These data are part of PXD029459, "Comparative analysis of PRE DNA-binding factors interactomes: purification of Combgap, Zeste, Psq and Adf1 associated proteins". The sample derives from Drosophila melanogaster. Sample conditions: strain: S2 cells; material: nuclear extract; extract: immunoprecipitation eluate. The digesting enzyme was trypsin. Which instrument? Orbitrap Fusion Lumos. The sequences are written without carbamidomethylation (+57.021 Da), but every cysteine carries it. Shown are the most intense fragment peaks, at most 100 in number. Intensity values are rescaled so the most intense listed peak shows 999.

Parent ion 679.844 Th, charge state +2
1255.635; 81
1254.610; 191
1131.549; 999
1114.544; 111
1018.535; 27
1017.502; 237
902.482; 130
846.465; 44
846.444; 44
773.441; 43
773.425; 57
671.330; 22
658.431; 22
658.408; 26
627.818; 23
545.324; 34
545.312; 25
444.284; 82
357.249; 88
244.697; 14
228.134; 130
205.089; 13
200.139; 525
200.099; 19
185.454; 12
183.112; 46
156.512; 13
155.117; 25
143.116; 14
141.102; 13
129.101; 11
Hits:
* NINDEDLTSPLK (prob. 0.99)
PTMs: none; Formula: C57H95N15O23; From protein: Importin subunit alpha (Pen, P52295); Position in protein: 48-59; Protein's organism: Drosophila melanogaster; Observed mass: 1357.673 Da; Order taken from the database: N1-I2, P10-K12
Explained peaks: 129.101 [y1-H2O], 200.139 [a2], 228.134 [b2], 357.249 [y3], 444.284 [y4], 545.324 [y5], 658.408 [y6], 671.330 [precursor-NH3++], 773.441 [y7], 902.482 [y8], 1017.502 [y9], 1131.549 [y10]